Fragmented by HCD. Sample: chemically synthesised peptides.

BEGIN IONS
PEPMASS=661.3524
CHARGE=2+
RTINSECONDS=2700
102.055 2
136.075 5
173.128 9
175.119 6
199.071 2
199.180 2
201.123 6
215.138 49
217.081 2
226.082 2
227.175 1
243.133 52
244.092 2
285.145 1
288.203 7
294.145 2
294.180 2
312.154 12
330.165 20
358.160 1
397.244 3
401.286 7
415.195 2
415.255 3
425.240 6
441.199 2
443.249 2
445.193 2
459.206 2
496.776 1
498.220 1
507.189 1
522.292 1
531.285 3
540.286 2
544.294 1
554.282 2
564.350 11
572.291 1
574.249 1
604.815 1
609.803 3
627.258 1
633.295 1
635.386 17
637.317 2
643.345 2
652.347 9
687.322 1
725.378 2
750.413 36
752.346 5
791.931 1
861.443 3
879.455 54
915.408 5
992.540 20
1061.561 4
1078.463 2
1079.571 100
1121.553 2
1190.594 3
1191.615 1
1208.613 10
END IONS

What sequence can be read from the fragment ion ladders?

The neutral mass calculated from the precursor m/z 661.3524 and charge 2+ is 1320.690 Da.

Stepping through the y ions from the C-terminus, beginning from water plus a proton (19.018):
y1 175.119: +156.101 = R
y2 288.203: +113.084 = L/I
y3 401.286: +113.083 = L/I
y4 564.350: +163.064 = Y
y5 635.386: +71.036 = A
y6 750.413: +115.027 = D
y7 879.455: +129.042 = E
y8 992.540: +113.085 = L/I
y9 1079.571: +87.031 = S
y10 1208.613: +129.042 = E
Last y ion to whole peptide (MH+): 113.08 = L/I

b series (read from the N-terminus; start 1.007, a proton):
b2 243.133: +242.126 = a gap that fits E + L/I, or K + N (order open)
b3 330.165: +87.032 = S
b4 443.249: +113.084 = L/I
b5 572.291: +129.042 = E
b6 687.322: +115.031 = D

LESLEDAYILR is the matched peptide, and its calculated mass is 1320.693 Da. The ladders do not distinguish L from I.

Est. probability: 0.99
Explained peaks: 175.119 is y1; 288.203 is y2; 401.286 is y3; 564.350 is y4; 635.386 is y5; 750.413 is y6; 879.455 is y7; 992.540 is y8; 496.776 is y8^2; 1079.571 is y9; 540.286 is y9^2; 1208.613 is y10; 604.815 is y10^2; 243.133 is b2; 330.165 is b3; 443.249 is b4; 572.291 is b5; 687.322 is b6; 861.443 is y7-18; 1061.561 is y9-18; 531.285 is y9-18^2; 1190.594 is y10-18; 312.154 is b3-18; 425.240 is b4-18; 554.282 is b5-18; 215.138 is a2; 415.255 is a4; 544.294 is a5; 652.347 is parent-18^2; 173.128 is int SL-28; 199.071 is int ES-18; 199.180 is int IL-28; 201.123 is int SL; 217.081 is int ES; 227.175 is int IL; 358.160 is int LED; 445.193 is int SLED; 459.206 is int ESLE; 102.055 is imm E; 136.075 is imm Y